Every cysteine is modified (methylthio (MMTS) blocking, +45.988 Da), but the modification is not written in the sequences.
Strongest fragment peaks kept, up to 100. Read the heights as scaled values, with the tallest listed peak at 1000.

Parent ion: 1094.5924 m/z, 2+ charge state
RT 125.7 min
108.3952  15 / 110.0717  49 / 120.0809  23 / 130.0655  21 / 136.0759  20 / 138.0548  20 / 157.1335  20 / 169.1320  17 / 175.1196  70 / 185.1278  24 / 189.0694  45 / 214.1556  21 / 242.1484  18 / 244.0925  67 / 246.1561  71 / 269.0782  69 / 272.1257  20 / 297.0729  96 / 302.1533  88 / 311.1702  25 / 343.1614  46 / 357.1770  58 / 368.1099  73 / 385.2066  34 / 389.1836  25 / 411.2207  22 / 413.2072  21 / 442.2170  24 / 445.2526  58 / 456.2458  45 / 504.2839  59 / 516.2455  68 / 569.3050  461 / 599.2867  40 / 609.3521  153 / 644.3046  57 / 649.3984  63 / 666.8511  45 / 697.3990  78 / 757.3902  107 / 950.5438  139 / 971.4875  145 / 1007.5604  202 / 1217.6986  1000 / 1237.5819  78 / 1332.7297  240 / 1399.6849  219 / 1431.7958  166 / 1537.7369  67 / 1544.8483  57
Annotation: 175.1196 is y1 +R, 246.1561 is y2 +A, 569.3050 is y5 +PPE, 697.3990 is y6 +K, 950.5438 is y9 +PGV, 1007.5604 is y10 +G, 504.2839 is y10^2, 1217.6986 is y12 +PL, 609.3521 is y12^2, 1332.7297 is y13 +D, 1431.7958 is y14 +V, 189.0694 is b2 +MG, 302.1533 is b3 +L, 516.2455 is b5 +VD, 644.3046 is b6 +Q, 757.3902 is b7 +L, 971.4875 is b9 +VD, 214.1556 is int QL-28, 242.1484 is int QL, 244.0925 is int DQ, 311.1702 is int GPGV, 343.1614 is int VDQ, 357.1770 is int DQL, 385.2066 is int GLVD, 456.2458 is int LVDQ
Top candidate: MGLVDQLVDPLGPGVKPPEAR
Assignment confidence: confident
Formula: C97H162N26O29S | Monoisotopic mass: 2187.1722 Da | Precursor mass error: -0.9 ppm | Bond coverage: 13 of 20

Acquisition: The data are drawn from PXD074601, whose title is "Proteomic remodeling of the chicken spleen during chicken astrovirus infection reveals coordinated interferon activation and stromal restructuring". Sample organism: Gallus gallus. Conditions of this sample: strain: specific-pathogen-free White Leghorn; material: spleen; time: 4 days post-infection. Digestion: trypsin. The data come from Q Exactive.